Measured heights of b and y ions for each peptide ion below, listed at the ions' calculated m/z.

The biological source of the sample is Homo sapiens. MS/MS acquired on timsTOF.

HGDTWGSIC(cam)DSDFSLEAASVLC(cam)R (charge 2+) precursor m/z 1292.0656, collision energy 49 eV
335.150 100 y2
448.234 54 y3
597.242 74 b5
905.451 74 y8
1331.496 88 b12

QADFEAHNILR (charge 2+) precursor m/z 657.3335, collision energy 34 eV
200.103 23 b2
288.203 25 y2
315.130 9 b3
401.287 23 y3
515.330 24 y4
591.241 18 b5
652.389 100 y5
662.278 19 b6
723.426 78 y6
799.337 25 b7
852.469 77 y7
913.380 12 b8
999.537 40 y8
1026.464 11 b9
1114.564 80 y9
1185.601 11 y10

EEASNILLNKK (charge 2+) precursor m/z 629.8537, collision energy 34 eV
259.092 59 b2
275.208 39 y2
330.130 51 b3
389.251 41 y3
502.335 15 y4
531.205 31 b5
615.419 100 y5
644.289 21 b6
728.503 38 y6
842.546 22 y7
870.457 14 b8
929.578 54 y8
1000.615 44 y9
1112.595 13 b10

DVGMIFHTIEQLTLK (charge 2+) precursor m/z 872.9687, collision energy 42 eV
272.124 71 b3
361.245 100 y3
403.165 67 b4
474.329 71 y4
516.249 30 b5
602.387 59 y5
663.317 46 b6
731.430 46 y6
800.376 29 b7
844.514 50 y7
901.424 34 b8
945.562 32 y8
1014.508 52 b9
1082.620 32 y9
1229.689 29 y10
1271.609 24 b11
1342.773 35 y11